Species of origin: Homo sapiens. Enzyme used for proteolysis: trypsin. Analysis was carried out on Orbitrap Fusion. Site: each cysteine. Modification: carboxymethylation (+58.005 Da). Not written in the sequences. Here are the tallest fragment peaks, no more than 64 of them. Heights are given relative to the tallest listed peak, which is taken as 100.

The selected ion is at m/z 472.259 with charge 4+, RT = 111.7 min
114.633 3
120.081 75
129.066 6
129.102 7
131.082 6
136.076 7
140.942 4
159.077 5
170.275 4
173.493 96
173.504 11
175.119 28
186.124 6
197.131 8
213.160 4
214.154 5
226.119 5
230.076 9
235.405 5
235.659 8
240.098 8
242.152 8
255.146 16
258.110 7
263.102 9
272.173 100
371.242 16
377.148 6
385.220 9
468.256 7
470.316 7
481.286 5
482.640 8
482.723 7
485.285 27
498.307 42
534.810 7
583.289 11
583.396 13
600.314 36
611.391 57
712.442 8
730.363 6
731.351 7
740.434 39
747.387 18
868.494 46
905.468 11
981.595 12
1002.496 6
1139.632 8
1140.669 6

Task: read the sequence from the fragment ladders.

Precursor (4+) at m/z 472.259: neutral mass 1885.007 Da.

y series, read from the C-terminus, beginning at water plus a proton (19.018):
y1 175.119: +156.101 = R
y2 272.173: +97.054 = P
y3 371.242: +99.069 = V
y4 485.285: +114.043 = N
y5 600.314: +115.029 = D
y6 747.387: +147.073 = F
The gap from the last y ion to the whole peptide (MH+) is 1138.63, which corresponds to residues left unassigned

b-ion ladder, read starting at the N-terminus, from a single proton (1.007):
b 385.220: +384.213 = residues left unassigned
b 498.307: +113.087 = L/I
b 611.391: +113.084 = L/I
b 740.434: +129.043 = E
b 868.494: +128.060 = Q

b 868.494 plus y 747.387 differs from the neutral mass plus two protons by 271.14 = a gap that fits D + R (order open)

Partial sequence: <384.213>LLEQ<271.14>FDNVPR. I and L are not distinguished.

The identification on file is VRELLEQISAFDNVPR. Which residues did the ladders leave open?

- VRE: calculated 384.212, observed 384.213
- ISA: calculated 271.153, observed 271.14
Its calculated mass is 1885.006 Da, and the precursor gives 1885.007.

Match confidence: confident, 99%
Annotated peaks:
b2-NH3(2+): 120.081
internal-SA-CO: 131.082
internal-SA: 159.077
y1: 175.119
y3(2+): 186.124
internal-VP: 197.131
internal-QI-CO: 214.154
internal-DN: 230.076
internal-EQ-H2O: 240.098
internal-QI: 242.152
y2-NH3: 255.146
internal-EQ: 258.110
internal-FD: 263.102
y2: 272.173
y3: 371.242
internal-FDN: 377.148
b3: 385.220
y4-NH3: 468.256
b4-NH3: 481.286
y4: 485.285
b4: 498.307
b9(2+): 534.810
y5-NH3: 583.289
a5: 583.396
y5: 600.314
b5: 611.391
a6: 712.442
y6-NH3: 730.363
b6: 740.434
y6: 747.387
b7: 868.494